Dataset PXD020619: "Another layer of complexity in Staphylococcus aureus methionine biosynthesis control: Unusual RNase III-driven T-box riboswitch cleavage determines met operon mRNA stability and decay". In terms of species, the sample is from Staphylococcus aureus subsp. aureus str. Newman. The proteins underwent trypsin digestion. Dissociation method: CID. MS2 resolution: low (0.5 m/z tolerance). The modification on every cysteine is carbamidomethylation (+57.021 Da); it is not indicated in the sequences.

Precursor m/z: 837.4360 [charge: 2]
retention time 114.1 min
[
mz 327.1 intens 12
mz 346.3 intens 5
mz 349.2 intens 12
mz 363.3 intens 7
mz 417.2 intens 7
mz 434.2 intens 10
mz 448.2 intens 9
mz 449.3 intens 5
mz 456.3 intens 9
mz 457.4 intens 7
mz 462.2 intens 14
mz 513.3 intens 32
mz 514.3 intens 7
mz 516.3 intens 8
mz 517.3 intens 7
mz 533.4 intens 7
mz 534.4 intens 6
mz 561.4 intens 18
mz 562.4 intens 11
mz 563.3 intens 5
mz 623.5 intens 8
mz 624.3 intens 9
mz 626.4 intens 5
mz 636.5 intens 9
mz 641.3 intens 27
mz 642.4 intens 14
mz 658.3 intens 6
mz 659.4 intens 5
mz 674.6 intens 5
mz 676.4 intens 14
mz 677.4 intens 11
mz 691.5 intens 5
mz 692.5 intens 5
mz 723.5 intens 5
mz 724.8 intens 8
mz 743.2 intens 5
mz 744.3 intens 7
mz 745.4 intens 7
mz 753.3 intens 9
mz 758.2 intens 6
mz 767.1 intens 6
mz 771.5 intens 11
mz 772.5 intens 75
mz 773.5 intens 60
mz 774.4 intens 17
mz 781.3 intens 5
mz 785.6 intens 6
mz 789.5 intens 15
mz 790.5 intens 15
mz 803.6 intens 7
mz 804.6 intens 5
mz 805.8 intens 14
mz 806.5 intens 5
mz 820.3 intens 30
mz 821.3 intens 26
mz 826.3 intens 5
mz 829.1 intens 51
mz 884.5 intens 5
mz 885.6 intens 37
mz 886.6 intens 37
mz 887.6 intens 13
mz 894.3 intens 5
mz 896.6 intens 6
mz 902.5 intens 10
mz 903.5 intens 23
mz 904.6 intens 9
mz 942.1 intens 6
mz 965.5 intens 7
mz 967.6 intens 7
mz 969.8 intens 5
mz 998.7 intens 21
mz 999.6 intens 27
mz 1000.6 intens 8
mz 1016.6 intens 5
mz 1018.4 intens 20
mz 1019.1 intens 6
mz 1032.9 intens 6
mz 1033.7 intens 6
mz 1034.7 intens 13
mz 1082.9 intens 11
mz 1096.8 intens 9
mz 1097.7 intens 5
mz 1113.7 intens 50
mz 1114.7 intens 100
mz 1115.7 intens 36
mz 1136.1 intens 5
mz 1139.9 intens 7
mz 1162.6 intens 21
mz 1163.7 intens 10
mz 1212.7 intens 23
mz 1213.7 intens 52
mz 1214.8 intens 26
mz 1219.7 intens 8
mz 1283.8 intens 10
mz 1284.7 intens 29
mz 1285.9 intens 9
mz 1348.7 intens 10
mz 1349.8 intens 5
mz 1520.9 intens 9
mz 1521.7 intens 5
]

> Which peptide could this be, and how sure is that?
LGGYAVDLLMQGETAK(+8)
Reliability: 0.99

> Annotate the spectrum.
y(3) 327.1 | a(4) 363.3 | y(4) 456.3 | b(5) 462.2 | y(5) 513.3 | y(5) iso1 514.3 | a(6) 533.4 | b(6) 561.4 | y(6)-H2O 623.5 | y(6)-NH3 624.3 | y(6) 641.3 | y(6) iso1 642.4 | b(7)-H2O 658.3 | b(7) 676.4 | b(8)-H2O 771.5 | y(7) 772.5 | b(8) 789.5 | y(8) 885.6 | b(9) 902.5 | y(9) 998.7 | b(10) 1033.7 | y(10) 1113.7 | y(11) 1212.7 | y(12) 1283.8

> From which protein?
ATP-dependent 6-phosphofructokinase (pfkA, A6QHN3), residues 269 to 284.